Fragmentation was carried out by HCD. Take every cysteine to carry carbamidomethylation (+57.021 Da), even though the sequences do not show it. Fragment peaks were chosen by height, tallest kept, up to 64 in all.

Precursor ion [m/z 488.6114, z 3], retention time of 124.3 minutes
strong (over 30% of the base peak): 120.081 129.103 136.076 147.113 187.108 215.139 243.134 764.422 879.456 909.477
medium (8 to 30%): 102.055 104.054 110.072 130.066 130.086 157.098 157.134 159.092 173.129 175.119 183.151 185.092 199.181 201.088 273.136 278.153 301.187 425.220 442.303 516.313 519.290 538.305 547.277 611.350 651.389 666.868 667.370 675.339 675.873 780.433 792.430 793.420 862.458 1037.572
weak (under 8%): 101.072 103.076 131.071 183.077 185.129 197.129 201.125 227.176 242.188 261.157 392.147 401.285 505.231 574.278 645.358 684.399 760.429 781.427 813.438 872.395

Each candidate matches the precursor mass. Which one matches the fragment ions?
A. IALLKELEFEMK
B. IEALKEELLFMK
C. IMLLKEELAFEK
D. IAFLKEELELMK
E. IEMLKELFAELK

B, sequence IEALKEELLFMK. Matching b and y ions: 4 for A, 14 for B, 2 for C, 4 for D and 5 for E.

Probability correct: 99%
Assignments: immonium E (102.055) | immonium M (104.054) | immonium F (120.081) | y1-H2O (129.103) | y1-NH3 (130.086) | y1 (147.113) | internal AL-CO (157.134) | internal EA-H2O (183.077) | internal AL (185.129) | internal LL-CO (199.181) | internal EA (201.088) | a2 (215.139) | internal LL (227.176) | internal LK (242.188) | b2 (243.134) | y2 (278.153) | y3 (425.220) | y8²⁺ (519.290) | y4 (538.305) | y10²⁺ (611.350) | y5 (651.389) | y11-H2O²⁺ (666.868) | b6-NH3 (667.370) | y11²⁺ (675.873) | b6 (684.399) | y6 (780.433) | b7 (813.438) | y7 (909.477) | y8 (1037.572)